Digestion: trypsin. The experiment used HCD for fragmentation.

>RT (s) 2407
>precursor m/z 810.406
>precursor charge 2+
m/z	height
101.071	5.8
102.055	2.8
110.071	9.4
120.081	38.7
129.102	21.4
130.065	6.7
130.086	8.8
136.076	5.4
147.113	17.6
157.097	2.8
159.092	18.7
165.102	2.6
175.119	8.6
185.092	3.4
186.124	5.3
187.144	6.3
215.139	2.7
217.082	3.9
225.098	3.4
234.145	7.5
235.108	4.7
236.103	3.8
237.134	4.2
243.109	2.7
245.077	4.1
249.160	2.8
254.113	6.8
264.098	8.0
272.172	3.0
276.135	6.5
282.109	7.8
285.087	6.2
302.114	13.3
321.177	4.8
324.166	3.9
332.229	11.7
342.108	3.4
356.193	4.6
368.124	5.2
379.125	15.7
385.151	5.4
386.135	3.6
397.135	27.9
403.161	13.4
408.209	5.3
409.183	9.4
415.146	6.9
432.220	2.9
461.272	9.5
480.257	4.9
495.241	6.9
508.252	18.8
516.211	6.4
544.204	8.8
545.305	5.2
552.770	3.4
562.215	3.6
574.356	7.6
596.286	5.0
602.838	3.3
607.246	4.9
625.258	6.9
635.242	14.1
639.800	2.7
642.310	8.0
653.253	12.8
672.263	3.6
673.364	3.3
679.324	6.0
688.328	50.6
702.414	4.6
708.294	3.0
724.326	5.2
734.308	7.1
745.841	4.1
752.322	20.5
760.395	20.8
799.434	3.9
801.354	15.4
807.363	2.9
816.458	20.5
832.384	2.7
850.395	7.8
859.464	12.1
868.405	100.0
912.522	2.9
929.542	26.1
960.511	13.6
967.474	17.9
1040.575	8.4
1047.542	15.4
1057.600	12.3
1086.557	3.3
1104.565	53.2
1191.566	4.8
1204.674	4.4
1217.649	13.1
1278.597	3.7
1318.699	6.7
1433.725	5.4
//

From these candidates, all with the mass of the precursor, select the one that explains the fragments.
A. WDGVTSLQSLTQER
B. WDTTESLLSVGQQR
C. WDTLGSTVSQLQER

Best fit: C
b and y ions matched: 5 for A, 6 for B and 14 for C.

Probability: 0.99
Identified fragments: 175.119: y1; 432.220: y3; 545.305: y4; 673.364: y5; 760.395: y6; 859.464: y7; 960.511: y8; 1047.542: y9; 1104.565: y10; 1217.649: y11; 1318.699: y12; 1433.725: y13; 302.114: b2; 403.161: b3; 1086.557: y10-H2O; 385.151: b3-H2O; 101.071: imm(Q); 102.055: imm(E); 159.092: imm(W)